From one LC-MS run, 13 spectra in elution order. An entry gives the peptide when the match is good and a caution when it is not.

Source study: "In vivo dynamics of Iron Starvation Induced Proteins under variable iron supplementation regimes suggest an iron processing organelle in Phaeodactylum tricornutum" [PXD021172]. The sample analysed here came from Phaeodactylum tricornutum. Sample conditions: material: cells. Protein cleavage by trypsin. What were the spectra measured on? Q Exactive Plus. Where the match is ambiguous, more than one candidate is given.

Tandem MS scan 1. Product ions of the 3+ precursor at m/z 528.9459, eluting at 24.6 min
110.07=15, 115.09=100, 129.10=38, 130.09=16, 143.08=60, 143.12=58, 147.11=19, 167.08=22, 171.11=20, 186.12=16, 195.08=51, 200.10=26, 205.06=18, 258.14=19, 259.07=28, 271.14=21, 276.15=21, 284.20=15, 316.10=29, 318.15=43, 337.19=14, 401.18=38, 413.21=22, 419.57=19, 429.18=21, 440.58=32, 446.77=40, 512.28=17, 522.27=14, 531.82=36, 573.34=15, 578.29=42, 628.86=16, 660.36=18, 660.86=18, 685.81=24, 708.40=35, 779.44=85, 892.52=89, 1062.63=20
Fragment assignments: no ion series assigned
Peptide call: unassigned

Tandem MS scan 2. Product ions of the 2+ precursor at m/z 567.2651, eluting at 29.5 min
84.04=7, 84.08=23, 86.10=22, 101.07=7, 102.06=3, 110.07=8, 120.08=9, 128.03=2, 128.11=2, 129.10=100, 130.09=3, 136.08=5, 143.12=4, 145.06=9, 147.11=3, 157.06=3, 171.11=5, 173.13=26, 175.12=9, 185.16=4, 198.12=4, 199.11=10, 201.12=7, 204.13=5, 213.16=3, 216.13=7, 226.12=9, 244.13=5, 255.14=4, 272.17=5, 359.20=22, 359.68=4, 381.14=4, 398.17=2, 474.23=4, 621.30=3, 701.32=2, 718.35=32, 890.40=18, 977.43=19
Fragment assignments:
- 84.04: E-H2O immonium
- 86.10: L/I immonium
- 102.06: E immonium
- 175.12: y1
- 359.68: y5++
- 398.17: b5-H2O
- 701.32: y5-NH3
- 718.35: y5
Peptide call: SPGSSIDEWR
Confidence in the match: 25%

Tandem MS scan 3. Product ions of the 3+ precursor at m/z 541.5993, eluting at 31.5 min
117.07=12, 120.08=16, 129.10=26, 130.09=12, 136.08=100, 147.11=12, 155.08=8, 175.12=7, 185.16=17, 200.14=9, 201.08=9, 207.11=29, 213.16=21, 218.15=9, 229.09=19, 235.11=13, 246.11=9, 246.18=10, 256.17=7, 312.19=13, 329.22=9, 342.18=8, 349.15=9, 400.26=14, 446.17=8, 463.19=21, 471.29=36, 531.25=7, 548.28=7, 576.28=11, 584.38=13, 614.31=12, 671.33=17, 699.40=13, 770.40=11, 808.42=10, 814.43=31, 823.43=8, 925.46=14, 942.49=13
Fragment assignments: no ion series assigned
Peptide call: unassigned

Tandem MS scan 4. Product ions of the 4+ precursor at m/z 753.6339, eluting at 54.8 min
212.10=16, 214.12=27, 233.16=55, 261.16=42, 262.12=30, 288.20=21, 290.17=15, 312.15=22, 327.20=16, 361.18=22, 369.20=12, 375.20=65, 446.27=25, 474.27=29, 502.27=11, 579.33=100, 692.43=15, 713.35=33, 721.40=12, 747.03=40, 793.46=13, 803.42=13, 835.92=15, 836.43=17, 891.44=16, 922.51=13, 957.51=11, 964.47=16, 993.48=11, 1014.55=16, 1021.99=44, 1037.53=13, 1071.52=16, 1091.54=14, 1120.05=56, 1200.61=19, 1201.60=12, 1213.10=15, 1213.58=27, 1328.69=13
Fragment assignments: no ion series assigned
Peptide call: unassigned

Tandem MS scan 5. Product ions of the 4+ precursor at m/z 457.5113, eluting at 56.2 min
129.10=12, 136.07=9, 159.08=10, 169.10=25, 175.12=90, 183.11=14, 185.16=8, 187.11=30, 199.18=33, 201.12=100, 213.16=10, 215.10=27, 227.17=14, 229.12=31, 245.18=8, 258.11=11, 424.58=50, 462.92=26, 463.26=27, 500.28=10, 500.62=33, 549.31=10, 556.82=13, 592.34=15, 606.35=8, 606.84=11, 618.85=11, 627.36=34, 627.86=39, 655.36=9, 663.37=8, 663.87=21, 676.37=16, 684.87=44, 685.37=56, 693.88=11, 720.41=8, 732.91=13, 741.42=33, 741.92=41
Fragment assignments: no ion series assigned
Peptide call: none found

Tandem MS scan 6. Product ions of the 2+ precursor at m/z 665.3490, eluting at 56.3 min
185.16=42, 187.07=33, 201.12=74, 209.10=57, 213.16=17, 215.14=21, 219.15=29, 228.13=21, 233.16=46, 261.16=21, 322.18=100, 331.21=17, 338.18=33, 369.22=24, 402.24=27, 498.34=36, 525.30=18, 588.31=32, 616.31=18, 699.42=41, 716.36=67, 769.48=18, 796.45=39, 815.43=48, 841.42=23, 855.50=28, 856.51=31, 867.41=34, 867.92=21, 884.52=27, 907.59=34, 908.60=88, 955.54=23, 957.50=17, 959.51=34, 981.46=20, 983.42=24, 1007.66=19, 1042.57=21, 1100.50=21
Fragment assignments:
- 187.07: b2
- 498.34: y4
- 769.48: y7
- 884.52: y8
- 955.54: y9
- 1042.57: y10
Peptide call: DATSADSAIPLLR
Confidence in the match: 80%

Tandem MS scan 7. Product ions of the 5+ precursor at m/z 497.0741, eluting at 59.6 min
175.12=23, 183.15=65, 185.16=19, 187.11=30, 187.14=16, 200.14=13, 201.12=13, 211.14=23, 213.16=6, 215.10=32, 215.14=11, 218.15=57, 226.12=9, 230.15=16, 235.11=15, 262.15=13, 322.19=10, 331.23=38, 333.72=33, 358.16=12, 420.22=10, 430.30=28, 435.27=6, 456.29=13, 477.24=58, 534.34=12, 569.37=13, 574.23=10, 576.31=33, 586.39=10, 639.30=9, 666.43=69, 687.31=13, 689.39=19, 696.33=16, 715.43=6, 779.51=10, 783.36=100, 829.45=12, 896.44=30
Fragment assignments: no ion series assigned
Peptide call: none found

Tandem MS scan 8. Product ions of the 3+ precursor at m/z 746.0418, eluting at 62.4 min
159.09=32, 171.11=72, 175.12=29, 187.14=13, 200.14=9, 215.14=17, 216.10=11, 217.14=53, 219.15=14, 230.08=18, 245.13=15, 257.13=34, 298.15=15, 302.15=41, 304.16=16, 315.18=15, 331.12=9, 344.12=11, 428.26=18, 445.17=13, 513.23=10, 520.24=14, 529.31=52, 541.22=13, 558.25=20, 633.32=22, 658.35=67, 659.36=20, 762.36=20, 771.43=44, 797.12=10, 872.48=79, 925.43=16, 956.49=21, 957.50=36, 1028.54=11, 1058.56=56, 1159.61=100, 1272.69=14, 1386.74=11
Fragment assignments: no ion series assigned
Peptide call: no confident match

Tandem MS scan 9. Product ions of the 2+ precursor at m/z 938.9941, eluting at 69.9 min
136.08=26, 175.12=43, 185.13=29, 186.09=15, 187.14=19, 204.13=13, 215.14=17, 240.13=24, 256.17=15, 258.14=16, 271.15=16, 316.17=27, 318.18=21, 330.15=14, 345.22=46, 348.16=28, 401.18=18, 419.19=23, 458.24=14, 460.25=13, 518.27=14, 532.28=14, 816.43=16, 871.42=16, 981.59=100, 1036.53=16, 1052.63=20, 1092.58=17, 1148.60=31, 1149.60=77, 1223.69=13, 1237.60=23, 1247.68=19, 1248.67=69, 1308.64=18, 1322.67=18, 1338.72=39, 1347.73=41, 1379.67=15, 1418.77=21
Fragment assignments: no ion series assigned
Peptide call: no peptide assigned

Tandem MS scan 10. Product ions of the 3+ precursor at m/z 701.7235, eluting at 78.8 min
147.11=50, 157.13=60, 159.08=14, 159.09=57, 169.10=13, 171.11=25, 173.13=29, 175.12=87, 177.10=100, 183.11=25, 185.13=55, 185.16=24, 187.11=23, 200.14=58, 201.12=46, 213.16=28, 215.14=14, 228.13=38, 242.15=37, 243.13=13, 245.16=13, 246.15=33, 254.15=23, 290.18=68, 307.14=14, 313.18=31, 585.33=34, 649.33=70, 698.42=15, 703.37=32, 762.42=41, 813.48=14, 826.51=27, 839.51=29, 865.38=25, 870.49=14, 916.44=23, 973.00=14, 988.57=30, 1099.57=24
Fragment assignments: no ion series assigned
Peptide call: no confident match

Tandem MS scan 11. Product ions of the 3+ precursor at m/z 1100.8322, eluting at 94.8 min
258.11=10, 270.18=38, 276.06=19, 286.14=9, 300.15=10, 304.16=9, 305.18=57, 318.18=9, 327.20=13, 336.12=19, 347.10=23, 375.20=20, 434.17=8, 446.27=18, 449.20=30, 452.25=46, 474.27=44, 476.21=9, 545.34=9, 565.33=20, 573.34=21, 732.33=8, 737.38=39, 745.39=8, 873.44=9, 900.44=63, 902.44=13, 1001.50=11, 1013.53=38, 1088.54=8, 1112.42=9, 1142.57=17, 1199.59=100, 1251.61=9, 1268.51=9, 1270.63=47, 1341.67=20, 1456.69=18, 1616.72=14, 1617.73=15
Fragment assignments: no ion series assigned
Peptide call: not identified

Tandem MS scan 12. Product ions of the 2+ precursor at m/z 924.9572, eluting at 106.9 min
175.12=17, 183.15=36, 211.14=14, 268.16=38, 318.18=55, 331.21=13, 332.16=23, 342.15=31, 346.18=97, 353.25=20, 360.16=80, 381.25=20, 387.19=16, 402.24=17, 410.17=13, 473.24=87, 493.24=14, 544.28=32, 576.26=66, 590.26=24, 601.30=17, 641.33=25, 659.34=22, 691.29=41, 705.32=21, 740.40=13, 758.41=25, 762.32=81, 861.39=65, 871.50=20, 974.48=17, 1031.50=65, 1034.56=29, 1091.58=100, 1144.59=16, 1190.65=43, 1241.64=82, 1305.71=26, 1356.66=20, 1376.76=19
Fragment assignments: no ion series assigned
Peptide call: unknown

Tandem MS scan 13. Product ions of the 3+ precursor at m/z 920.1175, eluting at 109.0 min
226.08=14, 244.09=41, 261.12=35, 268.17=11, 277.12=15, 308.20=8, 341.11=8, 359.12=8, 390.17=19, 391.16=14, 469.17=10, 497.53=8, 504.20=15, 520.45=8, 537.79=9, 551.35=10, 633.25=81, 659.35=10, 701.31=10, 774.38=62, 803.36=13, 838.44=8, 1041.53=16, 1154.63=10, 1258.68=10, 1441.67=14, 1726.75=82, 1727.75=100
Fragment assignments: no ion series assigned
Peptide call: none found